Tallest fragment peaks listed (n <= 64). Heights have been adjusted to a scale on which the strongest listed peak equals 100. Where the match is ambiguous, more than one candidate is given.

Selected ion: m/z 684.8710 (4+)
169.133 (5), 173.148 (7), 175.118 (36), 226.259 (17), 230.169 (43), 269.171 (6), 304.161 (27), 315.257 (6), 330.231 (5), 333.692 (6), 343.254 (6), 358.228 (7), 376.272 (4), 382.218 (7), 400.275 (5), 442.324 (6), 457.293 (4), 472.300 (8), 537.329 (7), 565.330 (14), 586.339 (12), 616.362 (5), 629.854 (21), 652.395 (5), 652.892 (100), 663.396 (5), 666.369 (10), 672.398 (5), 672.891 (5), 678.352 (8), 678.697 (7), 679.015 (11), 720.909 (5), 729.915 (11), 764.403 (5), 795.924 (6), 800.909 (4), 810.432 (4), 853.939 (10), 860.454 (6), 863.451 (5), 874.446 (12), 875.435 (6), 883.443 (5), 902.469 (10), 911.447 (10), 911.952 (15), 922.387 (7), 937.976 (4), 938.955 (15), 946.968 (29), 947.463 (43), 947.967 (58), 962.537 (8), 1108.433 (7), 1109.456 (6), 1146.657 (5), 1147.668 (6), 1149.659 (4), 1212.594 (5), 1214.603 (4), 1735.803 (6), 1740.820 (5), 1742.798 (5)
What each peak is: 376.27 is y1; 663.40 is y4; 853.94 is y11^2+; 902.47 is y12^2+; 937.98 is y13^2+; 400.28 is b2; 537.33 is b3; 269.17 is b3^2+; 666.37 is b4; 333.69 is b4^2+; 382.22 is b5^2+; 230.17 is whole tag
Best hit: [TMT6plex]-VAHEPVAPPEDK[TMT6plex]ESESEAK[TMT6plex]
Conf.: 90%
Competing matches: -
Calculated monoisotopic mass: 2735.4586 Da
Error: -1.4 ppm
Intensity explained: 15%
Source protein: Phosphatidate cytidylyltransferase 2 (CDS2, O95674)
Species: Homo sapiens
Precursor neutral mass: 2735.455 Da
Residues the ladder does not order: V1-A2, P9-E15, S16-A18

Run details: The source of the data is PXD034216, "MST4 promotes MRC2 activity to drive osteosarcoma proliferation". Origin (species): Homo sapiens. Sample details: strain: SaOS-2; material: osteosarcoma cells; tmt mix: MST4 overexpression and empty vector control, three replicates each. The sample was digested using trypsin. Fragmentation by HCD; spectra measured on Orbitrap Fusion.